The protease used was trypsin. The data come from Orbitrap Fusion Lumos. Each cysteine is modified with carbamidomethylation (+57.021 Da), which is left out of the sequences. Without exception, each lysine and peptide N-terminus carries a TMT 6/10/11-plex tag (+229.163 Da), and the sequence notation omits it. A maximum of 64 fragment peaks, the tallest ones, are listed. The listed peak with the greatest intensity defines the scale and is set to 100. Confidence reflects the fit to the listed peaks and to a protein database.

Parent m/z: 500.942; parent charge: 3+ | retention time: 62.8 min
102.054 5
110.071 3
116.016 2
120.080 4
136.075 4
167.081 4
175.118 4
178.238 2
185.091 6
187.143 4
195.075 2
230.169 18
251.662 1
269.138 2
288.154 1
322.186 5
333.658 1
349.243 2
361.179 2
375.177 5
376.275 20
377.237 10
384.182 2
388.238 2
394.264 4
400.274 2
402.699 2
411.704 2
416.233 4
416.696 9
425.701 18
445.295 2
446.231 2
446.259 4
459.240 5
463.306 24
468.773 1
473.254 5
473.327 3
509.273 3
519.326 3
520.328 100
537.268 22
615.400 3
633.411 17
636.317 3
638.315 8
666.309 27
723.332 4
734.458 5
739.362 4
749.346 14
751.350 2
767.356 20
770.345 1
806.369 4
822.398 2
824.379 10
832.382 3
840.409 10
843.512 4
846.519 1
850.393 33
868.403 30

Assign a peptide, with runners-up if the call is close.
1. FCETTIGSK - 99%

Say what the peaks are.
{"102.054": "Imm-E", "120.080": "Imm-F", "230.169": "intact tag", "251.662": "y3-H2O++", "322.186": "y7+++", "349.243": "a1", "376.275": "y1", "377.237": "b1", "445.295": "y2-H2O", "463.306": "y2", "509.273": "a2", "520.328": "y3", "537.268": "b2", "615.400": "y4-H2O", "633.411": "y4", "638.315": "a3", "666.309": "b3", "734.458": "y5", "739.362": "a4", "749.346": "b4-H2O", "767.356": "b4", "840.409": "a5", "850.393": "b5-H2O", "868.403": "b5"}